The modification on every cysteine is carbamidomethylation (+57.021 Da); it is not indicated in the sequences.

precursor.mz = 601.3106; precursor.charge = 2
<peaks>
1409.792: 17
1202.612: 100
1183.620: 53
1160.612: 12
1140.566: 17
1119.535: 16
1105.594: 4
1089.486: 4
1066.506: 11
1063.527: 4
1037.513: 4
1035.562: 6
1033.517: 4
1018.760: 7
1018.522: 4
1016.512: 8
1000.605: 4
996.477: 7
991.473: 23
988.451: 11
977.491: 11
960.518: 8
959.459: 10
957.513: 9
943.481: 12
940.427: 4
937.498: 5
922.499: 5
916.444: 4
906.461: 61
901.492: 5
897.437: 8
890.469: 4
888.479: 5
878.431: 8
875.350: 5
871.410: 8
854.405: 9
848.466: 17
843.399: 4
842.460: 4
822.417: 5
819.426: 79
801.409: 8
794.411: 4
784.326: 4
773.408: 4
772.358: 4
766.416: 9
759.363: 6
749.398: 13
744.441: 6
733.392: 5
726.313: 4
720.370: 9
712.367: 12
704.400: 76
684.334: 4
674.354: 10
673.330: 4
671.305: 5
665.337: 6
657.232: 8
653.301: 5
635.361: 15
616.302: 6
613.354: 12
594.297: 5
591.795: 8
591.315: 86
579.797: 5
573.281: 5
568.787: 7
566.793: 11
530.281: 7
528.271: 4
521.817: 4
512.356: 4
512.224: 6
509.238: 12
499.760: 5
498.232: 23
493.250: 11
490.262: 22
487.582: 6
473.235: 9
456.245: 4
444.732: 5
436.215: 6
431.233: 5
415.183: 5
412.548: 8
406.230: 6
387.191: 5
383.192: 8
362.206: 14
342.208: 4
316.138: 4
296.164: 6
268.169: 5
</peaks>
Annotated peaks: a3 = 268.169; b3 = 296.164; y4 = 362.206; b4 = 383.192; internal LASD = 387.191; y9-H2O++ = 444.732; y5-NH3 = 473.235; y5 = 490.262; y6 = 591.315; y7 = 704.400; y8-H2O = 801.409; y8 = 819.426; y9 = 906.461; y10 = 977.491
Plausible peptides: {"(pyro)-QLASDITQSGAK": 0.99}
Theoretical neutral mass: 1200.5986 Da | Mass error: +6.7 ppm | Matched intensity: 34% | Backbone bonds with an ion: 7 of 11 | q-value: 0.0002

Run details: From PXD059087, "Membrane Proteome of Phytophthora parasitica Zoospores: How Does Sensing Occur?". The biological source of the sample is Phytophthora nicotianae. The protease used was trypsin. Spectra from timsTOF Pro.